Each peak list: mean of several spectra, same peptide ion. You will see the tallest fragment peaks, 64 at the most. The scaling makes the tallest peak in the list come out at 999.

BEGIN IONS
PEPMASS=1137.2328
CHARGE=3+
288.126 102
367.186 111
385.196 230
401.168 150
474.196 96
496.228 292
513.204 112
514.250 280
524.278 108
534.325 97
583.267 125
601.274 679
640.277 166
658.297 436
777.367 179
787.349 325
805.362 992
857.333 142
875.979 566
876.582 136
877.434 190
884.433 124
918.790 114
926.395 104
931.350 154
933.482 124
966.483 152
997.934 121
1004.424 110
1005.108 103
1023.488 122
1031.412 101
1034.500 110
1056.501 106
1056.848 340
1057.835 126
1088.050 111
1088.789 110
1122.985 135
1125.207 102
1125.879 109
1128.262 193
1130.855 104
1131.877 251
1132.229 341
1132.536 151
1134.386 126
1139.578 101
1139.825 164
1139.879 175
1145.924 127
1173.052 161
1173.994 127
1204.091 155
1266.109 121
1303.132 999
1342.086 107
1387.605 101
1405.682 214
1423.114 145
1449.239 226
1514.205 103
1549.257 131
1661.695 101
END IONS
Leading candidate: ELAAESGFPTFSSYGDPHVYSTPSLELPGLIK 90%
Mods: none
Chemical formula: C157H233N35O50
Calculated mass: 3408.6766 Da
Explained intensity: 50%
Cleavages seen: 9 of 31
Fragment matches:
367.186	b4-18
385.196	b4
496.228	b5-18
514.250	b5
583.267	b6-18
601.274	b6
640.277	b7-18
658.297	b7
777.367	a8
787.349	b8-18
805.362	b8
875.979	y16^2+
933.482	y17^2+
1056.501	y30^3+
1056.848	y30^3+ 13C
1132.536	b11-18
1204.091	y22^2+
1303.132	y24^2+

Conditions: Taxonomy: Zea mays. How were the ions fragmented? By CID.